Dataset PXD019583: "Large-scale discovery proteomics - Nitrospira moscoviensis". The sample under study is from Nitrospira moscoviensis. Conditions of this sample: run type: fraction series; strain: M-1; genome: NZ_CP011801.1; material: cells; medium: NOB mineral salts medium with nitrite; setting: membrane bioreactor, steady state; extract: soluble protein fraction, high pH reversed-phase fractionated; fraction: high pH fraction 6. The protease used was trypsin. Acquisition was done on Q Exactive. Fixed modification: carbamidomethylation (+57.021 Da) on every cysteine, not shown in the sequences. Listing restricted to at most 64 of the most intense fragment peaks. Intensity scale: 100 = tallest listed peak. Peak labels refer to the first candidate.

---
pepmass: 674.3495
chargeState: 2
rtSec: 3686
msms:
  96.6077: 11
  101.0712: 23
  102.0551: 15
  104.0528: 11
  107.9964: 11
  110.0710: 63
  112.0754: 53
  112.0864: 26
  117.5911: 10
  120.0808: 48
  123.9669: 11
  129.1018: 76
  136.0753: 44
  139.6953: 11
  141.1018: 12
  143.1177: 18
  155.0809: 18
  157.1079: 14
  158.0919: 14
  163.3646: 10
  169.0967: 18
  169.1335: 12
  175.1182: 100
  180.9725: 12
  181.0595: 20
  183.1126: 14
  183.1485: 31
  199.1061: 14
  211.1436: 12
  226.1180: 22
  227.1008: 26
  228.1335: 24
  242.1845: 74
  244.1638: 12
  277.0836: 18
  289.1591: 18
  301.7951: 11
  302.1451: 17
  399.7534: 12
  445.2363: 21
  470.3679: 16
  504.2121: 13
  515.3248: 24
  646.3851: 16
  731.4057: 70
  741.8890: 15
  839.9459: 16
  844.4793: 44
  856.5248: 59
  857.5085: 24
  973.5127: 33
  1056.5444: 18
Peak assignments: imm(E) (102.0551) | imm(M) (104.0528) | imm(R-NH3) (112.0864) | y1-H2O (157.1079) | y1-NH3 (158.0919) | y1 (175.1182) | b2 (228.1335) | y2 (289.1591) | b4 (504.2121) | y4 (515.3248) | y6 (731.4057) | y7 (844.4793) | y8 (973.5127)
Best match: INM(+15.99)EITDLINR (confidence 99%)
PTMs: oxidation on M3 | Precursor error: -1.4 ppm | Cleavages seen: 7 of 10 | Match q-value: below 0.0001 | From protein: Acetylglutamate kinase (argB, A0A0K2G6U8) | Protein positions: 104-114 | Organism: Nitrospira moscoviensis | Residues whose order the peaks leave open: I1-N2, T6-D7